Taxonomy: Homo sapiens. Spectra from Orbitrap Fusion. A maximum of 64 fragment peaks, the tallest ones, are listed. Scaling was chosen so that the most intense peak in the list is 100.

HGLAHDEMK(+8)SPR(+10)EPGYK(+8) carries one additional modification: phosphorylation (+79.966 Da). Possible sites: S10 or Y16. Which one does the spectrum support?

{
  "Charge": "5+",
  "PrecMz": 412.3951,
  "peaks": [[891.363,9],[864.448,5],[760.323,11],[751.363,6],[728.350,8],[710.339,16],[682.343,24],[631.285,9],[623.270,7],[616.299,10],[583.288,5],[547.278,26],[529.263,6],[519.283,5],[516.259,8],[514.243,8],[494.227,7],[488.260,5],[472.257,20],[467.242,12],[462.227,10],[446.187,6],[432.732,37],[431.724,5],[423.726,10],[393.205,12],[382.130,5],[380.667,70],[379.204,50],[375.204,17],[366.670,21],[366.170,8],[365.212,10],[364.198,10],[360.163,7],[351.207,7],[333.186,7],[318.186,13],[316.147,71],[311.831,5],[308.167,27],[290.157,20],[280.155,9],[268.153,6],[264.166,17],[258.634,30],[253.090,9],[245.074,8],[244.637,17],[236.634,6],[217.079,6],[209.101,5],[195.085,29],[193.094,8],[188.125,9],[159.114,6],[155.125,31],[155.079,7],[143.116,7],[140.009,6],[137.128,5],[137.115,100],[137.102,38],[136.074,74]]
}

It sits on S10: HGLAHDEMK(+8)S(ph)PR(+10)EPGYK(+8). y3 at 375.204, y7^2 at 432.732 and y4 at 472.257: consistent with S10, not with Y16.

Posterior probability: 99%
Annotation: Y immonium at 136.07, y1-H2O at 137.12, PG internal at 155.08, y1 at 155.13, b2 at 195.09, AH internal at 209.10, DE-CO internal at 217.08, y4^2 at 236.63, DE internal at 245.07, HD internal at 253.09, b5^2 at 258.63, PR(+10) internal at 264.17, MK(+8) internal at 268.15, b3-H2O at 290.16, b3 at 308.17, b6^2 at 316.15, y2 at 318.19, a4 at 351.21, y3 at 375.20, b4 at 379.20, b7^2 at 380.67, HDE internal at 382.13, PR(+10)E internal at 393.21, y7-H2O^2 at 423.73, y7^2 at 432.73, b8^2 at 446.19, y8-H3PO4^2 at 467.24, y4 at 472.26, a5 at 488.26, b9^2 at 514.24, b5 at 516.26, PR(+10)EPG internal at 547.28, y5-H2O at 583.29, b6 at 631.29, PR(+10)EPGY internal at 710.34, b7 at 760.32, y7 at 864.45, b8 at 891.36